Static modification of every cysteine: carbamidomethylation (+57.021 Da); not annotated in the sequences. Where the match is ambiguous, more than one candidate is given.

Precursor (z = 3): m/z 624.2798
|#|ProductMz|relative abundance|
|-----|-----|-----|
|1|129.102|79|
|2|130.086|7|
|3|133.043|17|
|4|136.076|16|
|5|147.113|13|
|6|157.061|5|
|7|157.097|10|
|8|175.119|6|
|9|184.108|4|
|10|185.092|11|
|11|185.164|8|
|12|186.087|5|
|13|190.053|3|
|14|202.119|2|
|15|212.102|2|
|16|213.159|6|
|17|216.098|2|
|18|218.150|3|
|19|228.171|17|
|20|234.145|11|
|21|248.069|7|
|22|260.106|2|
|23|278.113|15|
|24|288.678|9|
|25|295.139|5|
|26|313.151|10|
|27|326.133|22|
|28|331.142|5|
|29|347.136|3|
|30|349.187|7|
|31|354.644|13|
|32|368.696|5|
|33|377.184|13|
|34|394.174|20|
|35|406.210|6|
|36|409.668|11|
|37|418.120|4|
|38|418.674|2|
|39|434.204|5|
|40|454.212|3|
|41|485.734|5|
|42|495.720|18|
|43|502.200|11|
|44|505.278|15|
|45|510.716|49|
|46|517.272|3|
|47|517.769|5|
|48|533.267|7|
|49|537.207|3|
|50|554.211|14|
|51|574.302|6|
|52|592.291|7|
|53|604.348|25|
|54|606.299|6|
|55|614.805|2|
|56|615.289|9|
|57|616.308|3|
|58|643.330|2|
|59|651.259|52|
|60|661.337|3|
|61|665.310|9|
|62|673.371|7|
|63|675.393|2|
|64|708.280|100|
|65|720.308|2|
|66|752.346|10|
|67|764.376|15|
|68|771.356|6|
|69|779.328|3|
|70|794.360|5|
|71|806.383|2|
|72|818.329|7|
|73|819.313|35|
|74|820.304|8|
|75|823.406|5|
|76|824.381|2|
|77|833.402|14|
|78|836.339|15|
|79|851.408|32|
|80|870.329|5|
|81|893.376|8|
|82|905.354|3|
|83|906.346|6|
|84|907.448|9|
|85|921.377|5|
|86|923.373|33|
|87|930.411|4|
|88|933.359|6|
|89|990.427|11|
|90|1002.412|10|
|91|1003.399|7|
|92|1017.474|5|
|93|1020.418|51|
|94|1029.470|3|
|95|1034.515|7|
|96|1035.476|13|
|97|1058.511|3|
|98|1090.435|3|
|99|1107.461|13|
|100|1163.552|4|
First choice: VKGGYVCSPSQGPCCSK
Match probability: 99%
Modifications: only the fixed ones
Elemental formula: C76H123N23O26S3
Calculated mass: 1869.8172 Da
Mass error: +0.2 ppm
Precursor neutral mass: 1869.818 Da
Peaks accounted for: y1 147.11, y2 234.15, y3 394.17, y4 554.21, y5 651.26, y5 2+ 326.13, y6 708.28, y6 2+ 354.64, y7 836.34, y7 2+ 418.67, y8 923.37, y9 1020.42, y9 2+ 510.72, y10 1107.46, b2 228.17, b5 505.28, b6 604.35, b7 764.38, b8 851.41, b11 1163.55, y1-H2O 129.10, y1-NH3 130.09, y7-H2O 818.33, y7-NH3 819.31, y7-H2O 2+ 409.67, y8-H2O 905.35, y8-NH3 906.35, y9-H2O 1002.41, y9-NH3 1003.40, y9-NH3 2+ 502.20, y10-NH3 1090.44, b8-H2O 833.40, b10-H2O 1017.47, int SP-CO 157.10, int SP 185.09, int QG 186.09, int SQ 216.10, int CS 248.07, int VC 260.11, int GGY 278.11, int PSQ-H2O 295.14, int PSQ 313.15, int VCS 347.14, int GGYV 377.18, int KGGY 406.21, int PCC 418.12, C(cam) immonium 133.04, Y immonium 136.08

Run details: For digestion, trypsin was used. The fragments were produced by HCD.